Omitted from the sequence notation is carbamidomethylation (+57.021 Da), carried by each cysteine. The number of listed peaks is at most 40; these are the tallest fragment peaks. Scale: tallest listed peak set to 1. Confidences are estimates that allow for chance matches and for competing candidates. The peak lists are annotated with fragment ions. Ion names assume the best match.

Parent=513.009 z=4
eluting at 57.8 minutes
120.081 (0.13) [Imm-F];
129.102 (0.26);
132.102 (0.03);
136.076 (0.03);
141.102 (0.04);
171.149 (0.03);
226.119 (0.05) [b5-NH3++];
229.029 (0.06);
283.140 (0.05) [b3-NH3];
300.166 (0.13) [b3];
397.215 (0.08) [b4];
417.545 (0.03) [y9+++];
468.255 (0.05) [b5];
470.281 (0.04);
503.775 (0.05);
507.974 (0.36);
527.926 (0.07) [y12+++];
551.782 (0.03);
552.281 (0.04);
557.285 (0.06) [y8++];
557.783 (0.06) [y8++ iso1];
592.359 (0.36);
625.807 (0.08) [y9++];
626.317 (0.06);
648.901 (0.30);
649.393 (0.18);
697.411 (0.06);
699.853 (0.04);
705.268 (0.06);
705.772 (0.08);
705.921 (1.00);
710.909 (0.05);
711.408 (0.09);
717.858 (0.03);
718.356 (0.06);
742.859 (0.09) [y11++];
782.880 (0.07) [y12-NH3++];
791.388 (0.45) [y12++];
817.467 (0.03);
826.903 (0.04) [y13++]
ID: KGNPAPSFHWTRNSRFF (90%)
Modifications: none | Backbone bonds with an ion: 6 of 16 | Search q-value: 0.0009 | Protein: Neurofascin (NFASC, O94856) | Protein's organism: Homo sapiens | Precursor neutral mass: 2048.007 Da | Cleavage: one end was not made by the enzyme | Order taken from the database: K1-N3, S7-F8, W10-F17

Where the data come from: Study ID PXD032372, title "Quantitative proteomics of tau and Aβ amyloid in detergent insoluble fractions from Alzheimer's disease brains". Taxon: Homo sapiens. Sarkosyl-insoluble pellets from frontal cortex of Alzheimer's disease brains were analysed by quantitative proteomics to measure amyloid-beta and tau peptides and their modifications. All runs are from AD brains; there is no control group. Sample details: material: frontal cortex; clinical group: Alzheimer's disease. The sample was digested using Lys-N. The instrument in this experiment was Orbitrap Eclipse; ions were fragmented by HCD.